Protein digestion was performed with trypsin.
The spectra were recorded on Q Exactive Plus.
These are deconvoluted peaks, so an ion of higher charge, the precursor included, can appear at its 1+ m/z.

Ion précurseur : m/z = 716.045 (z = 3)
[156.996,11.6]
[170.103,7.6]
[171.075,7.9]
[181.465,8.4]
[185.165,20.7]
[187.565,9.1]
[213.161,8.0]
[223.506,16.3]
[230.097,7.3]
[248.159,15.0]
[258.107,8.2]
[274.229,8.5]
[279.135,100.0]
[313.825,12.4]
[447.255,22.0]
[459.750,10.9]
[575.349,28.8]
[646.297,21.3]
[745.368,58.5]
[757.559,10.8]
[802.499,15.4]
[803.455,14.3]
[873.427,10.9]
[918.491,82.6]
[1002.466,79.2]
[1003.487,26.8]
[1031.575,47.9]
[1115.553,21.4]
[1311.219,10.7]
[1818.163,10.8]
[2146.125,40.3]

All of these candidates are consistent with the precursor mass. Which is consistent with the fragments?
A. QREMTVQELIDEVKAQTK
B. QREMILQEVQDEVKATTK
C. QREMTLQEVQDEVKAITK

Best fit: A
Ion types: b and y; matched: 12 for A, 1 for B and 4 for C.

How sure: 99%
Annotation: 248.159 -> y2; 447.255 -> y4; 575.349 -> y5; 803.455 -> y7; 918.491 -> y8; 459.750 -> y8^2; 1031.575 -> y9; 646.297 -> b5; 745.368 -> b6; 873.427 -> b7; 1002.466 -> b8; 1115.553 -> b9; 2146.125 -> p; 258.107 -> internal-QE